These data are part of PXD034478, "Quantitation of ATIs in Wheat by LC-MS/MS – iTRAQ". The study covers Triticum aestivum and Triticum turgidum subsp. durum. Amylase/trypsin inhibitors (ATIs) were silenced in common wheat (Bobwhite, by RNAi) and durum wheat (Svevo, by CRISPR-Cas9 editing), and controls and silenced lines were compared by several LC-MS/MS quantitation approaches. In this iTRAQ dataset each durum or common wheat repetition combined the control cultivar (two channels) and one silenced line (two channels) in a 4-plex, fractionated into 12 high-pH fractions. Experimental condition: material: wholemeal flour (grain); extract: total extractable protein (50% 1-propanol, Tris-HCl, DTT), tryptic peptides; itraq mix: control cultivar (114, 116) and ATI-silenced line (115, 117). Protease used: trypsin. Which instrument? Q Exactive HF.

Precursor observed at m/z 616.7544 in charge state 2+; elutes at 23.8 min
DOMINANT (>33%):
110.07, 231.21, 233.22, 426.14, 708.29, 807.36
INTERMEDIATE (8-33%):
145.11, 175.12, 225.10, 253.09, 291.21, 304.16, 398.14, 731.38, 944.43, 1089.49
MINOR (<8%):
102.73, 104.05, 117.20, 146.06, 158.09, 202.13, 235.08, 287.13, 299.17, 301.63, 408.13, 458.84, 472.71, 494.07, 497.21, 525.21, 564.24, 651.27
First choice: (ac)-MDHVGSMEER
Probability: 99%
Next best: none close
Modified residues: acetylation on the N-terminus
Formula: C48H77N15O19S2
Calculated mass: 1231.4962 Da
Matched intensity: 72%
Backbone bonds with an ion: 7 of 9
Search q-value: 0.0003
Order not shown by the fragments: M1-D2, M7-E8
Fragment matches: 708.29: y6, 110.07: immonium H, 807.36: y7, 426.14: b3, 175.12: y1, 398.14: a3, 253.09: DH internal, 304.16: y2, 225.10: DH-CO internal, 944.43: y8, 525.21: b4, 472.71: y8++, 651.27: y5, 408.13: b3-H2O, 158.09: y1-NH3, 146.06: a1, 497.21: a4, 564.24: y4, 104.05: immonium M, 287.13: y2-NH3